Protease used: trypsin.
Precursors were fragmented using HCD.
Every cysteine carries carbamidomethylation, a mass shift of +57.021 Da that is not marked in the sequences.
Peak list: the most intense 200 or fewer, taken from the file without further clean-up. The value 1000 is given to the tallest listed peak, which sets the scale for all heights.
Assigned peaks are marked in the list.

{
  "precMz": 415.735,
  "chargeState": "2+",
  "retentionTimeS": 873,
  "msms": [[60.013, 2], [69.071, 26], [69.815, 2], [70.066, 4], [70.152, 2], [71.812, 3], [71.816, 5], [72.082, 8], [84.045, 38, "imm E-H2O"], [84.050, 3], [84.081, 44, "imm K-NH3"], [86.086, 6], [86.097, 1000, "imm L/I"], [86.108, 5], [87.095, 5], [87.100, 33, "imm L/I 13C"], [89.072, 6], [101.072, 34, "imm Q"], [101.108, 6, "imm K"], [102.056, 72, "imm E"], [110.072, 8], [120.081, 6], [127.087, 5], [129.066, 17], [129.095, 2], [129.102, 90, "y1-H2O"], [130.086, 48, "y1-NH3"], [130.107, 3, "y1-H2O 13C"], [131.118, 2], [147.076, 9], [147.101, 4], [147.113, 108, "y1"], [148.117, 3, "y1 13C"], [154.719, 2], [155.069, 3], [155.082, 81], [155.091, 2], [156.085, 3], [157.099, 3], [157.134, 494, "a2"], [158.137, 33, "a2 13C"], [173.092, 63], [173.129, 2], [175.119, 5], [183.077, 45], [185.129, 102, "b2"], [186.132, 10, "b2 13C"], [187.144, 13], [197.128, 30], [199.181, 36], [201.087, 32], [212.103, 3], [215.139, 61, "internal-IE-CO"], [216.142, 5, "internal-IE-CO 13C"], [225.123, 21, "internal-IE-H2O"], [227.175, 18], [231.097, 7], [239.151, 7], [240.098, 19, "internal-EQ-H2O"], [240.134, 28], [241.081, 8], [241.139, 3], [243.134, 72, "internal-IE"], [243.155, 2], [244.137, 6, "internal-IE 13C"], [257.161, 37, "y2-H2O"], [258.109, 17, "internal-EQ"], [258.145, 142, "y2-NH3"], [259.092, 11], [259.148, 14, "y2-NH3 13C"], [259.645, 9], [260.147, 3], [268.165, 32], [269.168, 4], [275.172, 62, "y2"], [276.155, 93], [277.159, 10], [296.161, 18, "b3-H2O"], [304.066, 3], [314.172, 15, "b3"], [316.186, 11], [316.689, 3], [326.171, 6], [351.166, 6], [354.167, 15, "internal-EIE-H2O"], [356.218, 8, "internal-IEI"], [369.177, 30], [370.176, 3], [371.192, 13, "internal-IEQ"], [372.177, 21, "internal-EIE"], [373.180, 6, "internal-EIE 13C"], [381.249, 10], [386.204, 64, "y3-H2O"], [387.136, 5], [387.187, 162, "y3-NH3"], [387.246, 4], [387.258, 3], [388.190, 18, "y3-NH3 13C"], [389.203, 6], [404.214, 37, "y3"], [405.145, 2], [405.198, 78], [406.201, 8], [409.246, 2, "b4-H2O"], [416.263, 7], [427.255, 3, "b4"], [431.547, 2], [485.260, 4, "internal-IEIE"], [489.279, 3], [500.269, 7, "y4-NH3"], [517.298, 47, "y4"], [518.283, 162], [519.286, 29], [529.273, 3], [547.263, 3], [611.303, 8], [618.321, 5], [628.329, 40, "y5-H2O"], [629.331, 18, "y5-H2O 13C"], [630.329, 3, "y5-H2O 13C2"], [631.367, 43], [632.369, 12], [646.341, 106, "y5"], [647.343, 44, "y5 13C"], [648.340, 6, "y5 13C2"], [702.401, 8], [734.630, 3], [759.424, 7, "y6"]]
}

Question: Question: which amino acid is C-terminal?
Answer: That is lysine (K).

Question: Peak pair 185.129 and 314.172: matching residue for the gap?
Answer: Between the peaks lies a gap of 129.043, matching glutamate (E), for which the residue mass is 129.043.

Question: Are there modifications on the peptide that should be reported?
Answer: No, nothing to report.

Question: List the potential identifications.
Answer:
1. AIEIEQK: 99%

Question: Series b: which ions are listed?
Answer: b2, b3 and b4.